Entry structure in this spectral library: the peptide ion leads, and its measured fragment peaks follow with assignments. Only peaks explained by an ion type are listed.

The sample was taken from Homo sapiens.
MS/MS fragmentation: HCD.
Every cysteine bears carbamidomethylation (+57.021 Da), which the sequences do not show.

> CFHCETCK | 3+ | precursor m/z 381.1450
110.071 <1.00> (immonium H)
133.043 <0.64> (a1)
129.102 <0.54> (y1-18)
417.665 <0.38> (y6^2)
408.189 <0.28> (y3)
285.134 <0.27> (int. FH)
697.265 <0.25> (y5)
147.112 <0.23> (y1)
120.081 <0.22> (immonium F)
130.086 <0.20> (y1-17)
445.163 <0.20> (b3)
307.142 <0.19> (y2)
491.198 <0.17> (y7^2)
280.110 <0.15> (a2)
519.219 <0.14> (y4-18)
102.055 <0.13> (immonium E)
262.084 <0.13> (int. TC)
537.235 <0.06> (y4)
290.079 <0.06> (int. CE)
257.138 <0.06> (int. FH-28)
298.095 <0.05> (int. HC)
605.190 <0.05> (b4)
289.134 <0.04> (y2-18)
P(correct): 0.99

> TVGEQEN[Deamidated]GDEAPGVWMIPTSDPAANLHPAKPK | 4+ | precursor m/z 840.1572
772.413 <1.00> (y15^2)
1143.661 <0.28> (y11)
1384.583 <0.27> (b14)
401.165 <0.27> (int. PTSD)
1131.440 <0.21> (b11)
540.350 <0.20> (y5)
829.456 <0.16> (y16^2 M+1)
244.165 <0.15> (y2)
828.954 <0.14> (y16^2)
572.337 <0.14> (y11^2)
1113.429 <0.11> (b11-18)
318.126 <0.11> (int. WM)
1285.520 <0.09> (b13)
988.019 <0.09> (y18^2 M+1)
440.227 <0.09> (int. PGVW)
763.907 <0.08> (y15-17^2)
515.282 <0.08> (y15^3)
894.475 <0.08> (y17^2)
673.362 <0.07> (y13^2)
254.149 <0.07> (int. PGV)
763.410 <0.07> (y15-18^2)
571.270 <0.06> (int. PGVWM)
723.883 <0.06> (y14^2)
987.519 <0.06> (y18^2)
297.190 <0.05> (int. PAK)
290.131 <0.05> (int. WM-28)
1543.838 <0.05> (y15)
677.404 <0.05> (y6)
1366.582 <0.05> (b14-18)
1060.399 <0.05> (b10)
604.320 <0.04> (int. PAANLH)
1570.656 <0.04> (b15)
975.586 <0.04> (y9)
904.540 <0.04> (y8)
1701.698 <0.04> (b16)
1345.706 <0.03> (y13)
431.210 <0.03> (int. WMI)
372.258 <0.03> (y3)
644.285 <0.03> (b6)
629.846 <0.02> (y12^2)
P(correct): 0.98

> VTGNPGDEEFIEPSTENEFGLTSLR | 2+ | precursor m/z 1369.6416
1450.716 <1.00> (y13)
1579.759 <0.35> (y14)
528.193 <0.20> (int. PGDEE)
675.260 <0.16> (int. PGDEEF)
270.108 <0.16> (int. PGD)
399.150 <0.16> (int. PGDE)
1692.840 <0.15> (y15)
646.387 <0.10> (y6)
793.455 <0.09> (y7)
476.282 <0.09> (y4)
1839.917 <0.09> (y16)
1036.539 <0.09> (y9)
375.234 <0.08> (y3)
175.118 <0.07> (y1)
1184.051 <0.07> (y21^2)
899.371 <0.07> (b9)
770.330 <0.07> (b8)
1561.750 <0.07> (y14-18)
882.345 <0.07> (b9-17)
1029.414 <0.06> (b10-17)
372.188 <0.06> (b4)
201.123 <0.06> (b2)
273.118 <0.05> (int. TGN)
1046.440 <0.05> (b10)
641.291 <0.05> (b7)
1353.667 <0.04> (y12)
1968.966 <0.04> (y17)
753.300 <0.04> (b8-17)
1433.687 <0.04> (y13-17)
1175.547 <0.04> (y21-17^2)
1142.504 <0.04> (b11-17)
1266.628 <0.04> (y11)
1165.582 <0.04> (y10)
1159.527 <0.04> (b11)
922.500 <0.04> (y8)
1432.699 <0.04> (y13-18)
1288.560 <0.03> (b12)
452.212 <0.03> (b5-17)
509.237 <0.03> (b6-17)
881.367 <0.03> (b9-18)
752.318 <0.03> (b8-18)
288.202 <0.03> (y2)
1271.550 <0.03> (b12-17)
624.263 <0.03> (b7-17)
173.128 <0.03> (a2)
589.368 <0.02> (y5)
P(correct): 0.99

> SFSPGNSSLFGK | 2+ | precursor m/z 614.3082
906.469 <1.00> (y9)
207.114 <0.98> (a2)
453.739 <0.88> (y9^2)
235.109 <0.62> (b2)
809.419 <0.43> (y8)
993.507 <0.43> (y10)
120.081 <0.35> (immonium F)
129.103 <0.35> (y1-18)
204.135 <0.28> (y2)
497.255 <0.19> (y10^2)
351.205 <0.18> (y3)
147.113 <0.12> (y1)
752.397 <0.12> (y7)
322.141 <0.10> (b3)
201.124 <0.09> (int. SL)
185.093 <0.09> (int. SP)
130.087 <0.08> (y1-17)
638.352 <0.08> (y6)
155.082 <0.07> (int. PG)
551.323 <0.07> (y5)
488.253 <0.07> (y10-18^2)
157.097 <0.06> (int. SP-28)
P(correct): 0.99

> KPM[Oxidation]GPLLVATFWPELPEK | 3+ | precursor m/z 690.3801
712.390 <1.00> (y6)
373.209 <0.57> (y3)
753.437 <0.45> (b7)
898.468 <0.41> (y7)
120.081 <0.35> (immonium F)
159.092 <0.35> (immonium W)
147.113 <0.30> (y1)
129.103 <0.27> (y1-18)
486.294 <0.21> (y4)
227.104 <0.18> (int. PE)
852.498 <0.17> (b8)
1006.580 <0.17> (b10-18)
130.087 <0.13> (y1-17)
640.353 <0.12> (b6)
356.698 <0.10> (y6^2)
340.189 <0.10> (int. PEL)
923.547 <0.09> (b9)
1171.648 <0.09> (b11)
577.321 <0.09> (b11-18^2)
788.509 <0.08> (b8-64)
1146.591 <0.08> (y9)
1045.540 <0.08> (y8)
503.795 <0.07> (b10-18^2)
625.341 <0.07> (int. PM[Oxidation]GPLL)
1024.581 <0.07> (b10)
426.755 <0.06> (b8^2)
526.271 <0.06> (int. WPEL)
199.109 <0.05> (int. PE-28)
258.145 <0.05> (y2-18)
615.337 <0.05> (y5)
1217.627 <0.05> (y10)
1107.658 <0.05> (b11-64)
413.182 <0.05> (b4-17)
P(correct): 0.99

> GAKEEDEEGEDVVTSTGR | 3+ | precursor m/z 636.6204
521.267 <1.00> (y5)
620.334 <0.88> (y6)
420.218 <0.28> (y4)
1189.446 <0.26> (b11)
834.430 <0.16> (y8)
719.403 <0.14> (y7)
888.356 <0.10> (b8)
302.098 <0.10> (int. GED)
630.272 <0.10> (b6)
187.071 <0.10> (int. EG)
759.314 <0.09> (b7)
333.187 <0.09> (y3)
1288.513 <0.09> (b12)
515.244 <0.07> (b5)
187.107 <0.07> (int. DV-28)
595.226 <0.06> (b11^2)
945.368 <0.06> (b9)
245.076 <0.06> (int. ED)
602.325 <0.05> (y6-18)
1020.500 <0.04> (y10)
1074.429 <0.03> (b10)
175.118 <0.03> (y1)
232.140 <0.03> (y2)
215.102 <0.03> (int. DV)
386.202 <0.03> (b4)
741.305 <0.03> (b7-18)
201.123 <0.03> (int. VT)
431.139 <0.03> (int. DEEG)
374.117 <0.03> (int. EED)
403.193 <0.03> (y4-17)
356.107 <0.03> (int. EED-18)
1171.438 <0.03> (b11-18)
227.065 <0.03> (int. ED-18)
502.213 <0.03> (int. KEED)
870.343 <0.03> (b8-18)
159.076 <0.02> (int. TG)
259.092 <0.02> (int. EE)
537.713 <0.02> (b10^2)
586.224 <0.02> (b11-18^2)
241.081 <0.02> (int. EE-18)
963.477 <0.02> (y9)
503.255 <0.02> (y5-18)
504.241 <0.02> (y5-17)
1270.499 <0.02> (b12-18)
316.160 <0.02> (y3-17)
158.092 <0.02> (y1-17)
368.194 <0.02> (b4-18)
257.160 <0.01> (b3)
P(correct): 0.99